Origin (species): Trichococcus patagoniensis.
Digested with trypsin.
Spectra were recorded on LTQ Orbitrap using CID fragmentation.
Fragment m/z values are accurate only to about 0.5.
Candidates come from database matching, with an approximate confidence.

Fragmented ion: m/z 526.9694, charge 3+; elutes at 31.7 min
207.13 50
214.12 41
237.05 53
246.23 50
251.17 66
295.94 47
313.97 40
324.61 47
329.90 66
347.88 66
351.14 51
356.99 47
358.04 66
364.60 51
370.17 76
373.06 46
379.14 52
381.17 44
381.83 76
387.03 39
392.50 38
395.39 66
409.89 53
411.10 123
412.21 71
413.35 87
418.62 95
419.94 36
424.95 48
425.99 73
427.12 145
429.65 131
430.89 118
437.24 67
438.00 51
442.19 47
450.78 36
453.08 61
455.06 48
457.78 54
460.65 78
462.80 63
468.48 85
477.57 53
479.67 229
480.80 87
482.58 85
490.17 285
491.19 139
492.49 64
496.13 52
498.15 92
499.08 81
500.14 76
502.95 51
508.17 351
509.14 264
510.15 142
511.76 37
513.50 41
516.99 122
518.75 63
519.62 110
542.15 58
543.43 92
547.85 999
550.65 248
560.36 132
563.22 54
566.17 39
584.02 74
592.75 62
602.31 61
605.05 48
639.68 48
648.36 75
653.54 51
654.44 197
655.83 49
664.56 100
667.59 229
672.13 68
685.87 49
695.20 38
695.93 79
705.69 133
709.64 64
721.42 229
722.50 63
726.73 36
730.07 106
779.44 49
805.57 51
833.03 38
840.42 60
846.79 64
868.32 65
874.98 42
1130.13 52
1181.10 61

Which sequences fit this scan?
HIIDLEKEVAANVK
Match probability: 98%

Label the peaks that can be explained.
251.17: b2
429.65: y8++
490.17: b8++
550.65: y10++
664.56: y12++
667.59: b12++
721.42: y13++ or b6
730.07: y7